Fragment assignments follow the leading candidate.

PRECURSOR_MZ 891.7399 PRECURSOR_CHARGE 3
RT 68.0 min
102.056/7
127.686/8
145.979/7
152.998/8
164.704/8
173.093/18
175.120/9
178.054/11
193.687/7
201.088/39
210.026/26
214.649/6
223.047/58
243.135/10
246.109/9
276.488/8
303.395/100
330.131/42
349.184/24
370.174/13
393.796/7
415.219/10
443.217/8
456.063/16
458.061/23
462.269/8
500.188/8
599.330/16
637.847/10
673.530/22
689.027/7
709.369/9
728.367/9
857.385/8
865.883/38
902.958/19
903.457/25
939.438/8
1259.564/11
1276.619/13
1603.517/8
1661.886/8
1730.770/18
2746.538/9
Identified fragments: imm E (102.056), a2 (173.093), y1 (175.120), b2 (201.088), b3 (330.131), y3 (349.184), a4 (415.219), b4 (443.217), y4 (462.269), y5 (599.330), y6 (728.367), y16^2 (865.883), y11 (1259.564), y16 (1730.770)
Proposed peptide: AEEIEGGASVPATSDNSSQDEHISSR, probability 0.90
Modifications: none; Molecular formula: C106H169N33O48; Precursor error: +6.8 ppm; Share of listed intensity explained: 35%; Backbone bonds with an ion: 10 of 25; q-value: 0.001; Organism: Drosophila melanogaster

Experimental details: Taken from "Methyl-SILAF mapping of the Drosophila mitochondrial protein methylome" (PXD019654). Derived from Drosophila melanogaster. For digestion, trypsin was used. MS/MS fragmentation: HCD.